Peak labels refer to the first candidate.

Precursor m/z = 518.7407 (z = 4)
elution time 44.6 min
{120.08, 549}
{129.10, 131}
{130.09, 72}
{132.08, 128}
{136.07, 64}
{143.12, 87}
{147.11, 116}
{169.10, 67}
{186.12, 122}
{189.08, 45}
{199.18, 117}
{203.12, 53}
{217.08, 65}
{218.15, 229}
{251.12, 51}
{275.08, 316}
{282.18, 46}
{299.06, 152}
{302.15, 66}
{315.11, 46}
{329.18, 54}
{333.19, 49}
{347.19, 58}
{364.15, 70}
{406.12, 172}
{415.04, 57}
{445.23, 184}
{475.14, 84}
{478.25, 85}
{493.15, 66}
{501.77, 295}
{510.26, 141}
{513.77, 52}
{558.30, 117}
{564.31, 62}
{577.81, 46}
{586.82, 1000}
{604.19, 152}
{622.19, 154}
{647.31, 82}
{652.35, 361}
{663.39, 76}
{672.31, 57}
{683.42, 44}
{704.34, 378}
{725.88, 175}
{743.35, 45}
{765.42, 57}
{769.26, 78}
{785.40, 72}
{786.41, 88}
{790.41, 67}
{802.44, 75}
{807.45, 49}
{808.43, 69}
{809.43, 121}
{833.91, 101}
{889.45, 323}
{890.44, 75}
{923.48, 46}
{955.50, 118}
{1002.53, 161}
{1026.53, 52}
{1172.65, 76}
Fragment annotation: 147.11 is y1 +K, 218.15 is y2 +A, 347.19 is y3 +E, 510.26 is y4 +Y, 647.31 is y5 +H, 704.34 is y6 +G, 889.45 is y7 +K[+57.0215], 445.23 is y7++, 1002.53 is y8 +I, 501.77 is y8++, 1172.65 is y10 +GL, 586.82 is y10++, 652.35 is y11++ +M, 725.88 is y12++ +F, 790.41 is y13++ +E, 833.91 is y14++ +S, 275.08 is b2 +NC[+57.0215], 406.12 is b3 +M, 493.15 is b4 +S, 622.19 is b5 +E, 769.26 is b6 +F, 129.10 is y1-H2O, 130.09 is y1-NH3, 329.18 is y3-H2O, 577.81 is y10-H2O++, 890.44 is y15-H2O++, 475.14 is b4-H2O, 604.19 is b5-H2O, 217.08 is int. SE, 302.15 is int. MGL, 364.15 is int. SEF, 120.08 is immonium F, 136.07 is immonium Y
Peptide matches:
* NC[+57.0215]MSEFMGLIK[+57.0215]GHYEAK: 0.90
Modified residues: carbamidomethylation on C2 and carbamidomethylation on K11 | Mass error: +0.6 ppm | Matched intensity: 72% | Backbone bonds with an ion: 14 of 16 | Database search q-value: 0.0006 | Source protein: Homogentisate 1,2-dioxygenase (Hgd, O09173) | Organism: Mus musculus | Neutral mass: 2070.934 Da | Stretches of unproven order: N1-C2, G8-L9

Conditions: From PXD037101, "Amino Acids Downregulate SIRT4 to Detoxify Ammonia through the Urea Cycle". Sample origin: Mus musculus. Sample details: material: liver; extract: carbamyl-lysine peptide immunoenrichment. Digestion was done with trypsin. Instrument: Orbitrap Fusion Lumos, HCD.